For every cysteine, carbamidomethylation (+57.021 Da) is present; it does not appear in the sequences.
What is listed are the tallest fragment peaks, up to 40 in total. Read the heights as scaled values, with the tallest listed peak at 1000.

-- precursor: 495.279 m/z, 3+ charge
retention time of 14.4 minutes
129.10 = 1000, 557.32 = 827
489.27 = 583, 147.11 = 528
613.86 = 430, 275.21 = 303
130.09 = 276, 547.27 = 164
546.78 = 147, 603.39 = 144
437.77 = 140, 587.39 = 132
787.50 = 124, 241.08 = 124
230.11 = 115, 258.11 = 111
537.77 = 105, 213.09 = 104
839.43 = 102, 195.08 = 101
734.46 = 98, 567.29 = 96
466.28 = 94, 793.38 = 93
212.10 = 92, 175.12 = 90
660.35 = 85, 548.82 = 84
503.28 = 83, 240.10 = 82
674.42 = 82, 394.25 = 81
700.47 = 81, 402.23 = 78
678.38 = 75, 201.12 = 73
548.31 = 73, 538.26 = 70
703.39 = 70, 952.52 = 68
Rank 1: QEIGRPEAGATVKK, probability 0.99
PTMs: none
Theoretical neutral mass: 1482.8154 Da
Intensity explained: 77%
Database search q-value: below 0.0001
From protein: RRM domain-containing protein (100123675, A0A7M7PZM6)
Protein positions: 96-109
Precursor neutral mass: 1482.815 Da
Order taken from the database: G4-P6, G9-V12
Fragment matches:
147.11 y1
275.21 y2
603.39 y6
674.42 y7
402.23 y8 2+
557.32 y11 2+
613.86 y12 2+
678.38 y13 2+
258.11 b2
129.10 y1-H2O
130.09 y1-NH3
548.31 y11-H2O 2+
240.10 b2-H2O
241.08 b2-NH3
567.29 b5-NH3
793.38 b7-NH3
546.78 b11-H2O 2+
660.35 b13-H2O 2+
230.11 a2
489.27 precursor-H2O 3+
201.12 internal-TV
547.27 b11-H2O 2+ isotope
548.82 y11-H2O 2+ isotope

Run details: The origin of the sample is Nasonia vitripennis. Proteolysis was carried out with trypsin. Spectra were acquired on Q Exactive HF.